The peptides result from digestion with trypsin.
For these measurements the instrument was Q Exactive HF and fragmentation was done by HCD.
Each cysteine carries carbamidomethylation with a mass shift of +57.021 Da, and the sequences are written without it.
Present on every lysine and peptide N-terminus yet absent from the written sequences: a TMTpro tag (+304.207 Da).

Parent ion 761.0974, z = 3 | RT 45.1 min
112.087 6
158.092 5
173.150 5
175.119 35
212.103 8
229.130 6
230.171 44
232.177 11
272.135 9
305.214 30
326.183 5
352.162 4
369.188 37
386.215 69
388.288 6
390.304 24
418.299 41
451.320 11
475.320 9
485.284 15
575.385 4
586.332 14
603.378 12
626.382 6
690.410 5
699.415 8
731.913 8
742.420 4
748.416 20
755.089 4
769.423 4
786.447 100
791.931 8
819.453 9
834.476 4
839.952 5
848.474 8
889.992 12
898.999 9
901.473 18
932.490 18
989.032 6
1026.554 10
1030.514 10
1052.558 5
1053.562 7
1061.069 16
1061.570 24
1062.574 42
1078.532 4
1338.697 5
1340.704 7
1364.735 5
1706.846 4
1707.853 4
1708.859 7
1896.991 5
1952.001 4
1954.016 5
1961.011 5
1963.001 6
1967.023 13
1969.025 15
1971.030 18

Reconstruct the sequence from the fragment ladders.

The precursor has m/z 761.0974 and charge 3+, which gives a neutral mass of 2280.270 Da.

y series, read from the C-terminus, starting from water plus a proton (19.018):
y1 175.119: +156.101 = R
y3 386.215: +211.096 = a gap consistent with N + P
y4 485.284: +99.069 = V
y5 586.332: +101.048 = T
y6 699.415: +113.083 = L/I
y7 786.447: +87.032 = S
y8 901.473: +115.026 = D
y9 1030.514: +129.041 = E
From the last y ion to the whole peptide (MH+): 1250.76 = an unresolved gap

Series: b; read from: N-terminus; start: a proton (1.007):
b1 418.299: +417.292 = L/I with the terminal +304.21
b2 475.320: +57.021 = G
b3 603.378: +128.058 = Q
b4 690.410: +87.032 = S
b5 819.453: +129.043 = E

Joining the ladders at b 819.453 and y 1030.514: 432.32 = K(+304.21)

Reading, N- to C-terminus: LGQSEKEDSLTV<211.096>R (unresolved stretches are given as masses). Read L as L or I.

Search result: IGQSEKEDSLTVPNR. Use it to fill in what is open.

PN accounts for the 211.096 gap (calc. 211.096).
Peptide mass: 2280.257 Da (calculated).

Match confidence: very high, 99%
Ion assignments:
175.119 y1+
386.215 y3+
485.284 y4+
586.332 y5+
699.415 y6+
786.447 y7+
901.473 y8+
1030.514 y9+
731.913 y10++
839.952 y12++
932.490 y14++
418.299 b1+
475.320 b2+
603.378 b3+
690.410 b4+
819.453 b5+
626.382 b6++
748.416 b8++
791.931 b9++
848.474 b10++
898.999 b11++
158.092 y1-NH3+
272.135 y2-NH3+
369.188 y3-NH3+
769.423 y7-NH3+
889.992 b11-H2O++
390.304 a1+
575.385 a3+
755.089 prec-H2O+++
212.103 internal PN
112.087 immonium R-NH3
305.214 tag ion